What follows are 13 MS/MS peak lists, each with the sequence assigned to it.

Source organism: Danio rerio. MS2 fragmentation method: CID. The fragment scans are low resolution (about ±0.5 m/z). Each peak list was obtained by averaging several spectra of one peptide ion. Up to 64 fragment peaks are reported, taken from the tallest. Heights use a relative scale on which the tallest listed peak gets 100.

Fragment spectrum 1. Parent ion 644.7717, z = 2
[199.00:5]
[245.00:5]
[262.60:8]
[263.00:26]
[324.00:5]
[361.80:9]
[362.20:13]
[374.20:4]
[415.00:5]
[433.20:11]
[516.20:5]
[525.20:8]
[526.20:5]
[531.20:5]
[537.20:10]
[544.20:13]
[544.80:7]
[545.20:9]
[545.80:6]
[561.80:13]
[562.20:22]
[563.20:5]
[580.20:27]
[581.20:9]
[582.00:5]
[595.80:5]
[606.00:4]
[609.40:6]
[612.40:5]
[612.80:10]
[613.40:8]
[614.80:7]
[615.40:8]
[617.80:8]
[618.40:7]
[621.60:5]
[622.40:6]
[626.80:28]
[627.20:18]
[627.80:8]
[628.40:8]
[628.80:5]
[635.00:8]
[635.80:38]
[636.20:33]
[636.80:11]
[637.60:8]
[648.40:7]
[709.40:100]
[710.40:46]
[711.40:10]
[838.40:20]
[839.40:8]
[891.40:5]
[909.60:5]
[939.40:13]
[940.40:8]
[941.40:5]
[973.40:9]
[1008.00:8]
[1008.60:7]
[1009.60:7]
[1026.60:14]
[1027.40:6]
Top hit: M(ox)DSTEPSYSQK
Certainty: 99%
Not ruled out: none found
Molecular formula: C52H81N13O23S; Explained intensity: 50%; Bonds covered: 7 of 10; Residues whose order the peaks leave open: M1-D2, S9-K11
Identified fragments:
245.00,b2-H2O
263.00,b2
362.20,y3
433.20,b4-H2O
525.20,y4
562.20,b5-H2O
563.20,b5-H2O M+1
580.20,b5
581.20,b5 M+1
612.40,y5
635.80,parent-H2O^2+
709.40,y6
710.40,y6 M+1
838.40,y7
839.40,y7 M+1
939.40,y8
940.40,y8 M+1
1026.60,y9
1027.40,y9 M+1

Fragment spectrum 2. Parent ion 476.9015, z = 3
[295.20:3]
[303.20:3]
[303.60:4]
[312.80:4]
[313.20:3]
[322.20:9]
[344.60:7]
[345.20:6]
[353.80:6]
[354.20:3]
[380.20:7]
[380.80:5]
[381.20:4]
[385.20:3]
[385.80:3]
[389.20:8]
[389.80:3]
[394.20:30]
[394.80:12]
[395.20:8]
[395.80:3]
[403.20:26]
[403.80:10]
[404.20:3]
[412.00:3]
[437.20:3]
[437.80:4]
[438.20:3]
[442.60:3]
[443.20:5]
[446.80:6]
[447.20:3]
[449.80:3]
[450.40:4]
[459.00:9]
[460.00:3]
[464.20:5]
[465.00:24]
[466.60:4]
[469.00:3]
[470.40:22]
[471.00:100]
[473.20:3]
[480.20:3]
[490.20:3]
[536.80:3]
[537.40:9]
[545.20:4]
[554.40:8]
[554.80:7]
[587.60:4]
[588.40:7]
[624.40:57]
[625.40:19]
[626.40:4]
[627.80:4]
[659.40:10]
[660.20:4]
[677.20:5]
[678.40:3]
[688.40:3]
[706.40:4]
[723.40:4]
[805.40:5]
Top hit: KGGSM(ox)QTVSSQFR
Certainty: 99%
Not ruled out: none found
Molecular formula: C58H97N19O21S; Explained intensity: 49%; Bonds covered: 5 of 12; Residues whose order the peaks leave open: K1-T7, F12-R13
Identified fragments:
322.20,y2
394.20,b8-H2O^2+
403.20,b8^2+
450.40,y3
471.00,parent-H2O^3+
537.40,y4
554.40,b11^2+
624.40,y5
625.40,y5 M+1
723.40,y6
805.40,b8

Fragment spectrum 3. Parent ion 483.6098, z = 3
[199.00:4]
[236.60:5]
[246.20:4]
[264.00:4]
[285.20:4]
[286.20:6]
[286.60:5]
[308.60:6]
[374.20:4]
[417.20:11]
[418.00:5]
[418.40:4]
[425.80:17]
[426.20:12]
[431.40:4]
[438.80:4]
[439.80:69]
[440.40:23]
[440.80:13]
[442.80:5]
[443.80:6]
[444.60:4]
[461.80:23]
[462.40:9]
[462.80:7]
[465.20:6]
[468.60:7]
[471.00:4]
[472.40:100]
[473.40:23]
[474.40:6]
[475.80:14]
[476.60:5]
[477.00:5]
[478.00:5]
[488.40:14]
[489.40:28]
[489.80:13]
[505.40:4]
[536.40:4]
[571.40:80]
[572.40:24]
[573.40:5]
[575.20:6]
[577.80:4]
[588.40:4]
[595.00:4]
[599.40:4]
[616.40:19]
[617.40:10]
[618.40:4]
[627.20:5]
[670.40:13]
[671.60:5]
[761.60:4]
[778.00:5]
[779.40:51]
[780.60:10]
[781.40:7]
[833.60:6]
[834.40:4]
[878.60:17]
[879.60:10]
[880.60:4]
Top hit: FNLLQYVVPEVK
Certainty: 99%
Not ruled out: none found
Molecular formula: C70H109N15O18; Explained intensity: 62%; Bonds covered: 6 of 11; Residues whose order the peaks leave open: F1-L4, P9-E10, V11-K12
Identified fragments:
246.20,y2
417.20,y7^2+
439.80,b7^2+
472.40,y4
473.40,y4 M+1
488.40,b4
489.40,b8^2+
571.40,y5
572.40,y5 M+1
599.40,b5-NH3
616.40,b5
617.40,b5 M+1
670.40,y6
671.60,y6 M+1
779.40,b6
780.60,b6 M+1
833.60,y7
878.60,b7
879.60,b7 M+1

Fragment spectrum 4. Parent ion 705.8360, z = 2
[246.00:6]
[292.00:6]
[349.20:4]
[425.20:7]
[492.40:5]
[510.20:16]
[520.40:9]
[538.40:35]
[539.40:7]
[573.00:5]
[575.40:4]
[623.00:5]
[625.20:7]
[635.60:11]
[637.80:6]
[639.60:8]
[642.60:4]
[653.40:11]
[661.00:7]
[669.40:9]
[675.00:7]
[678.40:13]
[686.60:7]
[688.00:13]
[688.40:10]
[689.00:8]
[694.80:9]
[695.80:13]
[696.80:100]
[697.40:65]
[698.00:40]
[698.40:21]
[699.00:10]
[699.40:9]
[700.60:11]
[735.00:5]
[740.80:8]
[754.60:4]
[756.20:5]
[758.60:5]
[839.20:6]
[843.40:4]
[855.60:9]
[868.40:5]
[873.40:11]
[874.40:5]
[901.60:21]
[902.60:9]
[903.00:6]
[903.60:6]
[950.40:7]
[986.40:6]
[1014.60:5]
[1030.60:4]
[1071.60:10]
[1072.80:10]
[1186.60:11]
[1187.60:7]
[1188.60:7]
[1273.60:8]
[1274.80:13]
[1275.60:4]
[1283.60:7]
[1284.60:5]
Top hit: HSDGIFTDIYSR
Certainty: 99%
Not ruled out: none found
Molecular formula: C62H91N17O21; Explained intensity: 39%; Bonds covered: 8 of 11; Residues whose order the peaks leave open: F6-T7, Y10-R12
Identified fragments:
425.20,y3
492.40,b5-H2O
510.20,b5
520.40,y4-H2O
538.40,y4
539.40,y4 M+1
653.40,y5
696.80,parent-H2O^2+
873.40,b8
874.40,b8 M+1
901.60,y7
902.60,y7 M+1
986.40,b9
1014.60,y8
1071.60,y9
1186.60,y10
1187.60,y10 M+1
1273.60,y11

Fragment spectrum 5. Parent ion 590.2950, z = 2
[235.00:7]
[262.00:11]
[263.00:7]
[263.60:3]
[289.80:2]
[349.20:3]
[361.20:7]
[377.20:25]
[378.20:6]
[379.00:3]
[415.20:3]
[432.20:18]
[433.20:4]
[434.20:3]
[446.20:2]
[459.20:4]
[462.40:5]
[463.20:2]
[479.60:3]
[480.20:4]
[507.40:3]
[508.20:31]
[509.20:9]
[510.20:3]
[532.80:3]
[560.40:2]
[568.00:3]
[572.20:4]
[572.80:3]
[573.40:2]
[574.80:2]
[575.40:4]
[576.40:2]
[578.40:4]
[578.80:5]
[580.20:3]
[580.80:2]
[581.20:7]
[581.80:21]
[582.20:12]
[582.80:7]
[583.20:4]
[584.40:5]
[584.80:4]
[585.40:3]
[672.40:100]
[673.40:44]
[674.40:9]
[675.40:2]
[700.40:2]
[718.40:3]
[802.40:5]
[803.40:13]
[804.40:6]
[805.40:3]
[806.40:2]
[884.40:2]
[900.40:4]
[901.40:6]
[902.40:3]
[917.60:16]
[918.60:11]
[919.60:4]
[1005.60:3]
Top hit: DFNMPLTVSR
Certainty: 99%
Not ruled out: none found
Molecular formula: C51H82N14O16S; Explained intensity: 65%; Bonds covered: 8 of 9; Residues whose order the peaks leave open: D1-F2
Identified fragments:
262.00,y2
349.20,a3
361.20,y3
377.20,b3
378.20,b3 M+1
462.40,y4
463.20,y4 M+1
480.20,a4
508.20,b4
509.20,b4 M+1
575.40,y5
582.20,parent-NH3^2+
672.40,y6
673.40,y6 M+1
700.40,b6-H2O
718.40,b6
802.40,b7-NH3
803.40,y7
804.40,y7 M+1
901.40,b8-NH3
902.40,b8-NH3 M+1
917.60,y8
918.60,y8 M+1
1005.60,b9

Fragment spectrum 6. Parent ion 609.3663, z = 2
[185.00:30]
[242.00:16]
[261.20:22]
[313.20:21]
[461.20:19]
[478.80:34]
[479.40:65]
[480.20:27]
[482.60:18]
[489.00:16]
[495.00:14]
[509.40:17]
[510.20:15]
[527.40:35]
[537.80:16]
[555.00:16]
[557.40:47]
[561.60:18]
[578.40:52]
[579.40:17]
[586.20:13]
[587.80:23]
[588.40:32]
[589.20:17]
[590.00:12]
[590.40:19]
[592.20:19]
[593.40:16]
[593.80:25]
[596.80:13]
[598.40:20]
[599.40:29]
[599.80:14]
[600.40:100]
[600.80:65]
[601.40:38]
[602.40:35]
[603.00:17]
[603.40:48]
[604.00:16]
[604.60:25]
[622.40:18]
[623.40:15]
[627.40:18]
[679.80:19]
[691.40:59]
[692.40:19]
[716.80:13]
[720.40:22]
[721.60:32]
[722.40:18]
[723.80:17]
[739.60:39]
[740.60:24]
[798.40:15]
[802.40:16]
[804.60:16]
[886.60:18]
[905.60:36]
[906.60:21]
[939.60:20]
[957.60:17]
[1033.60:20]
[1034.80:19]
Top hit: LAGATLLVFANK
Certainty: 99%
Not ruled out: none found
Molecular formula: C57H96N14O15; Explained intensity: 43%; Bonds covered: 9 of 11; Residues whose order the peaks leave open: L1-A2, N11-K12
Identified fragments:
261.20,y2
313.20,b4
461.20,y4-H2O
479.40,y4
480.20,y4 M+1
489.00,y9^2+
509.40,b6-H2O
527.40,b6
578.40,y5
579.40,y5 M+1
600.40,parent-H2O^2+
622.40,b7-H2O
691.40,y6
692.40,y6 M+1
739.60,b8
740.60,b8 M+1
804.60,y7
886.60,b9
905.60,y8
906.60,y8 M+1
939.60,b10-H2O
957.60,b10
1033.60,y10

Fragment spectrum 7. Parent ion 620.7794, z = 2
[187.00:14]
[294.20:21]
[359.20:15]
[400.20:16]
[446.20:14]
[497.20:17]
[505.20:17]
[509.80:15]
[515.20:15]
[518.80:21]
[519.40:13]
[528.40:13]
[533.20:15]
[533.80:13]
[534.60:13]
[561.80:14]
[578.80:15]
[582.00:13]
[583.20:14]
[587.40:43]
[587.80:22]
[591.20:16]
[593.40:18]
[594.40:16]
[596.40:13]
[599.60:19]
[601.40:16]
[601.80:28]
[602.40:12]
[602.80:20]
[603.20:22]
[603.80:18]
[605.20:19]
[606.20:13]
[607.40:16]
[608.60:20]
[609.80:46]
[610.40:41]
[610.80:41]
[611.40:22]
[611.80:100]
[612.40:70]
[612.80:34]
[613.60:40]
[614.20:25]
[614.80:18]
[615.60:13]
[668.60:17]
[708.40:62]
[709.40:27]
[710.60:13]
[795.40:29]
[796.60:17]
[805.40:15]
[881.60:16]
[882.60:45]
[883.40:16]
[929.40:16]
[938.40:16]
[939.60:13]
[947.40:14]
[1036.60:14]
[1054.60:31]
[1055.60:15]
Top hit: GEGDSSPSMVFK
Certainty: 99%
Not ruled out: none found
Molecular formula: C52H81N13O20S; Explained intensity: 35%; Bonds covered: 6 of 11; Residues whose order the peaks leave open: G1-E2, G3-D4, S8-V10, F11-K12
Identified fragments:
187.00,b2
294.20,y2
359.20,b4
446.20,b5
515.20,b6-H2O
533.20,b6
593.40,y5-H2O
611.40,y5
611.80,parent-H2O^2+
708.40,y6
709.40,y6 M+1
795.40,y7
796.60,y7 M+1
882.60,y8
883.40,y8 M+1
929.40,b10-H2O
947.40,b10
1054.60,y10
1055.60,y10 M+1

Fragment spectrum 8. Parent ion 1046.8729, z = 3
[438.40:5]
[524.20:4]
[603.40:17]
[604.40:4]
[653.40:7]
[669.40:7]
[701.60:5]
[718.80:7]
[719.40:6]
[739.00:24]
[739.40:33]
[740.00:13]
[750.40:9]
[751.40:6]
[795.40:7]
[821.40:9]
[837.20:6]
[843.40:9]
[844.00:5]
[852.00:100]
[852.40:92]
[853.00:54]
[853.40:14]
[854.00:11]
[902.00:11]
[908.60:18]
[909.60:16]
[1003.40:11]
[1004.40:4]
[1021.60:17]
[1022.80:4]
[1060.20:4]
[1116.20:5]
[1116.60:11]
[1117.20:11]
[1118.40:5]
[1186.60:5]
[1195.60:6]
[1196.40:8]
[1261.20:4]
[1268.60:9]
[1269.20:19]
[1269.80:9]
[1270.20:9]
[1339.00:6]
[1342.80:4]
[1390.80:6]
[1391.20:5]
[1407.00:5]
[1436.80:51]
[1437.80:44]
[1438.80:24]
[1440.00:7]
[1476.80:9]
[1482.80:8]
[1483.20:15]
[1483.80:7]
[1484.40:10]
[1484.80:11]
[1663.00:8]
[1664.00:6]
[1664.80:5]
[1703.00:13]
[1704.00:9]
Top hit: AALAGGTTMIVDHVVPEPGTSLISAFNQWR
Certainty: 90%
Not ruled out: none found
Molecular formula: C140H220N38O42S; Explained intensity: 44%; Bonds covered: 11 of 29; Residues whose order the peaks leave open: A1-A4, G5-V14, P16-E17, P18-S21, N27-W29
Identified fragments:
603.40,y4
604.40,y4 M+1
669.40,b14^2+
739.00,y13^2+
750.40,y5
821.40,y6
852.00,y15^2+
908.60,y7
1003.40,b21^2+
1021.60,y8
1116.20,b23^2+
1268.60,b26^2+
1407.00,y26^2+
1436.80,b15
1437.80,b15 M+1
1476.80,y13
1483.20,b29^2+
1663.00,b17
1664.00,b17 M+1
1703.00,y15
1704.00,y15 M+1

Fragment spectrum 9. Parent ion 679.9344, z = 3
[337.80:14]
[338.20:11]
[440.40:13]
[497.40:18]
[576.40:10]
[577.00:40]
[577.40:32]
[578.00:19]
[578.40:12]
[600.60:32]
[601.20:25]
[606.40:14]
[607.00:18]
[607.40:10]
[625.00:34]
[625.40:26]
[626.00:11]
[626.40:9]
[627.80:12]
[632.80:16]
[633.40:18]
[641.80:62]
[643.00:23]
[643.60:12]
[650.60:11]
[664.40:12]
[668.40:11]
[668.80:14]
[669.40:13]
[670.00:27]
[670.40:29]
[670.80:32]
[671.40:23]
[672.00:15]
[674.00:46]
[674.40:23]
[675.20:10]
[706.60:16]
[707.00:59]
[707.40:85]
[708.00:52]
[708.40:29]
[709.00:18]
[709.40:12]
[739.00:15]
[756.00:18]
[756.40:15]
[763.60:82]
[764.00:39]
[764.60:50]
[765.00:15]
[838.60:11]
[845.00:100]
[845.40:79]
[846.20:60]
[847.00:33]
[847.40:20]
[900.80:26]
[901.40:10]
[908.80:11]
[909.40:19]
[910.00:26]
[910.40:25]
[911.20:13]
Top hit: GYQYLMEC(cam)DC(cam)HGGEYR
Certainty: 99%
Not ruled out: none found
Molecular formula: C85H120N24O29S3; Explained intensity: 28%; Bonds covered: 8 of 15; Residues whose order the peaks leave open: G1-Y2, D9-E14, Y15-R16
Identified fragments:
338.20,y2
497.40,y8^2+
577.00,y9^2+
625.40,b5
641.80,y10^2+
674.00,parent-H2O^3+
707.40,y11^2+
756.40,b6
763.60,y12^2+
845.40,y13^2+
909.40,y14^2+

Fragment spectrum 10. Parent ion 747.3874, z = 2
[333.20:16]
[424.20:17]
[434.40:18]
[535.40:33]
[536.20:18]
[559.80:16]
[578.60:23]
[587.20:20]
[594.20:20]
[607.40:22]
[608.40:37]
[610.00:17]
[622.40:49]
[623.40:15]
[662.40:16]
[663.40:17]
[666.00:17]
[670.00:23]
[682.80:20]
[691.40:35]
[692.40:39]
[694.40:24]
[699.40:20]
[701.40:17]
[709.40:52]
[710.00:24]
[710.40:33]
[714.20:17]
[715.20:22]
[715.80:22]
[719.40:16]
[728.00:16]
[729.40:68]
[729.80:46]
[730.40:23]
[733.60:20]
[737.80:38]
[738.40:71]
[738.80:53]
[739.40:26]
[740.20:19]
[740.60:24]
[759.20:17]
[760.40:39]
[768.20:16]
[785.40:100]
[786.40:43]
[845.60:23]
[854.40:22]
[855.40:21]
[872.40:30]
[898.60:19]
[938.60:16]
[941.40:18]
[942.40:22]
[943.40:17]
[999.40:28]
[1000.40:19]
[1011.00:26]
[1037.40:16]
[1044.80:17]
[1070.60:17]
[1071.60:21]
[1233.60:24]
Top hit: FLYATLYSTTWK
Certainty: 99%
Not ruled out: none found
Molecular formula: C74H104N14O19; Explained intensity: 37%; Bonds covered: 9 of 11; Residues whose order the peaks leave open: F1-L2, W11-K12
Identified fragments:
333.20,y2
424.20,b3
434.40,y3
535.40,y4
622.40,y5
623.40,y5 M+1
691.40,b6-H2O
709.40,b6
738.40,parent-H2O^2+
785.40,y6
786.40,y6 M+1
854.40,b7-H2O
872.40,b7
898.60,y7
941.40,b8-H2O
999.40,y8
1000.40,y8 M+1
1070.60,y9
1233.60,y10

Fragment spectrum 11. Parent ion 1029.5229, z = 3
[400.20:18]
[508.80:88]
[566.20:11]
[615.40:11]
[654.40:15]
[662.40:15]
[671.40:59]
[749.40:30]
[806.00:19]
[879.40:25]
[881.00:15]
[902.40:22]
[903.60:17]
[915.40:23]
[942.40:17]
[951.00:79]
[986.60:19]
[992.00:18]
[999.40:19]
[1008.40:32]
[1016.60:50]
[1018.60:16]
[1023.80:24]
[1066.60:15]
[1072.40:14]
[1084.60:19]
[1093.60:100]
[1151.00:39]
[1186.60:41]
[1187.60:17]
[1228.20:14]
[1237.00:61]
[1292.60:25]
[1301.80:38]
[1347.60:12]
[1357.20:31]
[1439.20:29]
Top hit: LPFQETADGLDAAFIGVPIDTGTSNRPGAR
Certainty: 99%
Not ruled out: none found
Molecular formula: C135H212N38O45; Explained intensity: 67%; Bonds covered: 16 of 29; Residues whose order the peaks leave open: F3-E5, G9-L10, G16-V17, P18-I19, G22-R26, P27-R30
Identified fragments:
400.20,y4
508.80,y10^2+
566.20,y11^2+
615.40,b5
671.40,y13^2+
749.40,y15^2+
806.00,y16^2+
879.40,y17^2+
902.40,b8
915.40,y9
942.40,b9-NH3
951.00,y19^2+
992.00,y29^3+
1008.40,y20^2+
1016.60,y10
1023.80,parent-H2O^3+
1072.40,b10
1151.00,y23^2+
1186.60,y24^2+
1237.00,y25^2+
1292.60,y26-NH3^2+ or y26-H2O^2+
1439.20,y28^2+

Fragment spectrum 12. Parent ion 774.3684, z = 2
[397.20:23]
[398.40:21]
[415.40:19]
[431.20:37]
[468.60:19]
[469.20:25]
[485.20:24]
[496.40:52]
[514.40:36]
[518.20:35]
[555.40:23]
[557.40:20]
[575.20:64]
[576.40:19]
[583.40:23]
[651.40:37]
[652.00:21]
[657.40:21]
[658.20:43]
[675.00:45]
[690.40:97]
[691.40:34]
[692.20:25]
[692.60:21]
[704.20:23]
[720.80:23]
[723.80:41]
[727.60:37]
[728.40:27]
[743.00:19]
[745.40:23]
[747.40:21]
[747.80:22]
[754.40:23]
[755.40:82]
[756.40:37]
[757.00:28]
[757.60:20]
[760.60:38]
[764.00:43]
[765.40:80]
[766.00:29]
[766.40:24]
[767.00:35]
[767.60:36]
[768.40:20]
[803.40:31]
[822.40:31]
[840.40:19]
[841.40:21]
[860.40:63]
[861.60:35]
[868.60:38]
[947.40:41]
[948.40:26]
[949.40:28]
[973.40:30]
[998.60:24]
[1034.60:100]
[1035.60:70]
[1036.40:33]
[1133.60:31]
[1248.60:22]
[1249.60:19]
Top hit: EAVDVSSGLDGSQQR
Certainty: 99%
Not ruled out: none found
Molecular formula: C61H102N20O27; Explained intensity: 44%; Bonds covered: 10 of 14; Residues whose order the peaks leave open: E1-V3, Q13-R15
Identified fragments:
397.20,b4-H2O
415.40,b4
431.20,y3
514.40,b5
518.20,y4
575.20,y5
583.40,b6-H2O
690.40,y6
691.40,y6 M+1
745.40,b8
765.40,parent-H2O^2+
803.40,y7
840.40,b9-H2O
860.40,y8
861.60,y8 M+1
947.40,y9
948.40,y9 M+1
973.40,b10
1034.60,y10
1035.60,y10 M+1
1133.60,y11
1248.60,y12
1249.60,y12 M+1

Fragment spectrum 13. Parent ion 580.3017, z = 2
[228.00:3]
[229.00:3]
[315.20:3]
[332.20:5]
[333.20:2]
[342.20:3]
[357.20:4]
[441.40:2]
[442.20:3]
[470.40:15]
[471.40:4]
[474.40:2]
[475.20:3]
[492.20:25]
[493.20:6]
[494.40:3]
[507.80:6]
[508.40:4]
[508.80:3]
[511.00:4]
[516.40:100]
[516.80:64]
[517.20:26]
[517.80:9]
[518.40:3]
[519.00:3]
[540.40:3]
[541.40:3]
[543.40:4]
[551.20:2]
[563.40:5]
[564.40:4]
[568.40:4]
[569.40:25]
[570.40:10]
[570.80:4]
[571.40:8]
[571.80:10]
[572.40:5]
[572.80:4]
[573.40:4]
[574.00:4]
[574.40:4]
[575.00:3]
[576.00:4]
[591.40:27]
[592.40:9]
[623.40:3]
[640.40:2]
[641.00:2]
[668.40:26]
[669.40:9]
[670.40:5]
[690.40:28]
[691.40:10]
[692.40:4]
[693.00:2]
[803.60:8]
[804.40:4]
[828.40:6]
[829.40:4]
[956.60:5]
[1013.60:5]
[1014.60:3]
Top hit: GAPMLVVC(cam)QGK
Certainty: 99%
Not ruled out: none found
Molecular formula: C49H86N14O14S2; Explained intensity: 58%; Bonds covered: 8 of 10; Residues whose order the peaks leave open: G1-A2, P3-M4
Identified fragments:
315.20,y3-NH3
332.20,y3
357.20,b4
470.40,b5
471.40,b5 M+1
492.20,y4
493.20,y4 M+1
516.40,y9^2+
569.40,b6
570.40,b6 M+1
591.40,y5
592.40,y5 M+1
668.40,b7
669.40,b7 M+1
690.40,y6
691.40,y6 M+1
803.60,y7
804.40,y7 M+1
828.40,b8
829.40,b8 M+1
956.60,b9
1013.60,b10